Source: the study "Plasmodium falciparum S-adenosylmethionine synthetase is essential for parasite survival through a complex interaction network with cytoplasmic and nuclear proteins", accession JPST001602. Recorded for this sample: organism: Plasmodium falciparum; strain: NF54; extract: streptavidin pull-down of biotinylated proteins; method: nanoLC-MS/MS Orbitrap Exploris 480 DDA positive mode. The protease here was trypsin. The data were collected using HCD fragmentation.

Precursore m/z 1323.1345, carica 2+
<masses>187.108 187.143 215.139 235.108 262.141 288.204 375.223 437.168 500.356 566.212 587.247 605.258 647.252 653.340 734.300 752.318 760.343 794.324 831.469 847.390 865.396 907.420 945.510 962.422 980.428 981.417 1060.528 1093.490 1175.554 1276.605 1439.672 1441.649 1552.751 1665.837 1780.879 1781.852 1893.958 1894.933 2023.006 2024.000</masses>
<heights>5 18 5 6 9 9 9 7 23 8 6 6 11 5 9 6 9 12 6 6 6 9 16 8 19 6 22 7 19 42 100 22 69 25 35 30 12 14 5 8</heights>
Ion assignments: 288.204 is y2 +LR | 500.356 is y4 +LV | 831.469 is y7 +SED | 945.510 is y8 +N | 1060.528 is y9 +D | 1175.554 is y10 +D | 1276.605 is y11 +T | 1439.672 is y12 +Y | 1552.751 is y13 +I | 1665.837 is y14 +I | 1780.879 is y15 +D | 1893.958 is y16 +L | 2023.006 is y17 +E | 187.108 is b2 +SV | 752.318 is b7 | 865.396 is b8 +L | 980.428 is b9 +D | 605.258 is b6-H2O | 734.300 is b7-H2O | 847.390 is b8-H2O | 962.422 is b9-H2O | 235.108 is internal-FS | 437.168 is internal-FSSD | 2024.000 is y17 iso1
Candidate sequences:
  SVFSSDELDIIYTDDNSEDLVLR (firm)
Calculated monoisotopic mass: 2644.2392 Da
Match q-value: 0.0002